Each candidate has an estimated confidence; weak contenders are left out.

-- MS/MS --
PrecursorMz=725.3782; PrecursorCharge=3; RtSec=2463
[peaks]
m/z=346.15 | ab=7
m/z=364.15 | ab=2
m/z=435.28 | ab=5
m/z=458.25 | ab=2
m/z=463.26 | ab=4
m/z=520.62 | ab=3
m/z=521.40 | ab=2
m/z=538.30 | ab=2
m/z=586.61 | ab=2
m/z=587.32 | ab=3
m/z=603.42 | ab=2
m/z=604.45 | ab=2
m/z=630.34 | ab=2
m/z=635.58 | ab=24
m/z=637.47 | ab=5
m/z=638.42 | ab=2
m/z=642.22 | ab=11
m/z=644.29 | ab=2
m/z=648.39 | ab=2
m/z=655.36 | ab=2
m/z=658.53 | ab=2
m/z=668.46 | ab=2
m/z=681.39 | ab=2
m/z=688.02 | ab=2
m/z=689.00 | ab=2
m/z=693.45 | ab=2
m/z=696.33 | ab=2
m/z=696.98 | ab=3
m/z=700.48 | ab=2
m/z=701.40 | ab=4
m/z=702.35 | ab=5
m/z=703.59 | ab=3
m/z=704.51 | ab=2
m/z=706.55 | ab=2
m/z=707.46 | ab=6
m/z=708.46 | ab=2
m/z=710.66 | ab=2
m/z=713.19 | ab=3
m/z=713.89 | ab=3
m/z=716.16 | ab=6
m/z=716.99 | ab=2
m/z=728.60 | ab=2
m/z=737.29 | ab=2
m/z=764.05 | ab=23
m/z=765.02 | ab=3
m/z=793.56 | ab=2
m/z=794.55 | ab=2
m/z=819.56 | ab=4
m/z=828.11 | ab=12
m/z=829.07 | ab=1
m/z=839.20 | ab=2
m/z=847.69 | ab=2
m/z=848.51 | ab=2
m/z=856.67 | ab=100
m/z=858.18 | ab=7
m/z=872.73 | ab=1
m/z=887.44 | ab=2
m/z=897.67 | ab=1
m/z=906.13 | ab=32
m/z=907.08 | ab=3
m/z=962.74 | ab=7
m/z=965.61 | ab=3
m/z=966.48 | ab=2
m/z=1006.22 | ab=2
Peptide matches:
#1 YSLVGQAWPGPLADM[+15.9949]APTRK (confidence 0.50)
#2 YSLVGQAWP[+15.9949]GPLADMAPTRK (confidence 0.35)
Positional isomers that this scan does not fully resolve.
Measured neutral mass: 2173.113 Da
Peaks accounted for for the first candidate: b3-H2O (346.15), b3 (364.15), b4 (463.26), b6-H2O (630.34), y12++ or b12++ (635.58), y18+++ (642.22), b6 (648.39), y14++ (764.05), y15++ (828.11), y16++ (856.67), y17++ (906.13), y18++ (962.74)

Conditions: Setup: Orbitrap Fusion ETD, CID. Expect fragment mass errors of up to 0.5 m/z. The peptides are synthetic standards.